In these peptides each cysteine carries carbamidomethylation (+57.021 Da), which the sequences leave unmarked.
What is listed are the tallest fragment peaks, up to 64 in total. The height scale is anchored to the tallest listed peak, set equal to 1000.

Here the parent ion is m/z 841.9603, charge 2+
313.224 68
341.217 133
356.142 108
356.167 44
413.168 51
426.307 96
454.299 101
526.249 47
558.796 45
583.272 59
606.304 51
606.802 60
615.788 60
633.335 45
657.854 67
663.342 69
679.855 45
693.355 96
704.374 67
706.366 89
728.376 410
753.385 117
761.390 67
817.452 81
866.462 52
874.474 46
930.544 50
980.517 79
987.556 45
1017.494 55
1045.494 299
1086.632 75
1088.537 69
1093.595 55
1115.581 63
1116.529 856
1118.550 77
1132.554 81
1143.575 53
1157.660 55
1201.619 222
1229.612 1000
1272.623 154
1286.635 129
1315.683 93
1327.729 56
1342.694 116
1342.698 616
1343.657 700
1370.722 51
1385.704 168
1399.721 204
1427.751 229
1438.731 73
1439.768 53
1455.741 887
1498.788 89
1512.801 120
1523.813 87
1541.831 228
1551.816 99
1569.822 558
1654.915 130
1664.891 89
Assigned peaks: 704.374 = y5, 761.390 = y6 +G, 874.474 = y7 +L, 987.556 = y8 +L, 1157.660 = y10 +GL, 1569.822 = y13 +HQM[Oxidation], 526.249 = b4, 583.272 = b5 +G, 1551.816 = y13-H2O
Interpretation: LHQM[Oxidation]GLLLGITEWR - probable, 85%
Theoretical neutral mass: 1681.8974 Da
Cleavages seen: 7 of 13
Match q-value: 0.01
Residues whose order the peaks leave open: H2-M4, I10-R14

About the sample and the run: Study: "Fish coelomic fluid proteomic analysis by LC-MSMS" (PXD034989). The sample was digested using trypsin. Measurements were performed with timsTOF Pro as the instrument.